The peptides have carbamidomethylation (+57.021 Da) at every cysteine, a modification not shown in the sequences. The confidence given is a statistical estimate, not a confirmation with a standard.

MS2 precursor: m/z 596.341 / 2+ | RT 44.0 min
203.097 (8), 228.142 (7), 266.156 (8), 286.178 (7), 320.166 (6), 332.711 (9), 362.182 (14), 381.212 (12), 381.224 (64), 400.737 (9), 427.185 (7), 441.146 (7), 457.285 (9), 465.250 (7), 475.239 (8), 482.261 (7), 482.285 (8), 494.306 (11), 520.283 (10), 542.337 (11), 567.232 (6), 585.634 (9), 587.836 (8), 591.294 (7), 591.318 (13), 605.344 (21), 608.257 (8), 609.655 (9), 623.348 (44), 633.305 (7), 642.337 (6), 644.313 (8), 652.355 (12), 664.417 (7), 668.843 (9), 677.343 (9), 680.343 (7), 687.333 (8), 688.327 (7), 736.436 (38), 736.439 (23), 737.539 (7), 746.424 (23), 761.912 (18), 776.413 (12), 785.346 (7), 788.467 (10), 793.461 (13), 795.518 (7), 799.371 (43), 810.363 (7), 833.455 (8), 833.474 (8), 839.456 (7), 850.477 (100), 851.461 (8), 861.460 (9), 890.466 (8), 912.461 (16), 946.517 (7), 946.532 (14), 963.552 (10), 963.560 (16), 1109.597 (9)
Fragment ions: 850.48 is y7, 381.22 is y3, 623.35 is y5, 736.44 is y6, 605.34 is y5-H2O, 963.56 is y8, 946.53 is y8-NH3, 494.31 is y4, 587.84 is precursor-NH3(2+), 482.29 is y8(2+), 833.46 is y7-NH3
Peptide: DLLNIELPHK (99%)
Molecular formula: C54H90N14O16
Monoisotopic mass: 1190.6659 Da
Precursor neutral mass: 1190.667 Da
Residues whose order the peaks leave open: D1-L2, P8-K10

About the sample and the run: The sample was taken from Chryseobacterium nematophagum. Experimental condition: material: culture supernatant (secreted proteins); genotype: wild type; time: overnight culture; extract: TCA precipitation. Proteolysis: trypsin. The instrument used was timsTOF HT.